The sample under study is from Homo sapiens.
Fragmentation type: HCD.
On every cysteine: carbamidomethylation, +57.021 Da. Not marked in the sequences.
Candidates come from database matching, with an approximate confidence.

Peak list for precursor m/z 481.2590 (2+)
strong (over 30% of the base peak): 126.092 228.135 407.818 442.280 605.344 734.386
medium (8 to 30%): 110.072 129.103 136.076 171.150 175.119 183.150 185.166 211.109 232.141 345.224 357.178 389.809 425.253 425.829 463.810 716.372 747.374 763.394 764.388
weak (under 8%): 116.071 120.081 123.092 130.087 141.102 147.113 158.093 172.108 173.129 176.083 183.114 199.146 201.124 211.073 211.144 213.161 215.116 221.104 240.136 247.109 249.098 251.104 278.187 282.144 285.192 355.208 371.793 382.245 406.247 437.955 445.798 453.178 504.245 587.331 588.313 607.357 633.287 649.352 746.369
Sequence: [+42.0106]-GKEYPLGR - 95%; GK[+42.0106]EYPLGR - 5%
Modified residues: acetylation on the N-terminus
Error: +0.6 ppm
Ion assignments (best match):
y6+: 734.386
y4+: 442.280
y5+: 605.344
b2+: 228.135
y6-H2O+: 716.372
y1+: 175.119
b3+: 357.178
b2-NH3+: 211.109
immonium Y: 136.076
y4-NH3+: 425.253
y2+: 232.141
y3+: 345.224
PL-CO internal: 183.150
PL internal: 211.144
y5-NH3+: 588.313
y2-NH3+: 215.116
y1-NH3+: 158.093